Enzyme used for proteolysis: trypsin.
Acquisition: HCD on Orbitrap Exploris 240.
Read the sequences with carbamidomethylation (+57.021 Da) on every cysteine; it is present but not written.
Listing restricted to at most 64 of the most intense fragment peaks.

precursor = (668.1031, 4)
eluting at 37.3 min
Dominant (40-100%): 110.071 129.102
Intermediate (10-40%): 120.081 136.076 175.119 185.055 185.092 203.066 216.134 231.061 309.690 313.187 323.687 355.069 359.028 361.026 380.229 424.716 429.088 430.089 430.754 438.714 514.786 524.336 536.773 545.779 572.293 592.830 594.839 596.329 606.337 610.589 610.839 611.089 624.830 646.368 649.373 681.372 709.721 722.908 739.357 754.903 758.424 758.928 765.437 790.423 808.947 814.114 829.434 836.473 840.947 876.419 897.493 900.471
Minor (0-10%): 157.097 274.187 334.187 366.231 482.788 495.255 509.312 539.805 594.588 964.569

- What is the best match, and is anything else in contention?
  DDPSKPVHLTAFLGYKAGM(+15.99)THIVR
How sure: 99%

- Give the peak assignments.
  110.071: immonium H, 120.081: immonium F, 136.076: immonium Y, 157.097: PS-CO internal, 175.119: y1, 185.092: PS internal, 203.066: a2, 216.134: SK internal, 231.061: b2, 274.187: y2, 313.187: PSK internal, 334.187: PVH internal, 438.714: b8++, 482.788: y9-CH4SO++, 495.255: b9++, 514.786: y9++, 536.773: b10-H2O++, 545.779: b10++, 572.293: b11-H2O++, 592.830: y11-CH4SO++, 610.589: y22++++, 610.839: y22++++ 13C, 611.089: y22++++ 13C2, 624.830: y11++, 646.368: PSKPVH internal, 649.373: y12-CH4SO++, 681.372: y12++, 709.721: y19+++, 722.908: y13-CH4SO++, 739.357: b7, 754.903: y13++, 758.424: y14-CH4SO++, 758.928: y14-CH4SO++ 13C, 765.437: y7-CH4SO, 790.423: y14++, 808.947: y15-CH4SO++, 829.434: y7, 836.473: y8-CH4SO, 840.947: y15++, 876.419: b8, 897.493: y16++, 900.471: y8, 964.569: y9-CH4SO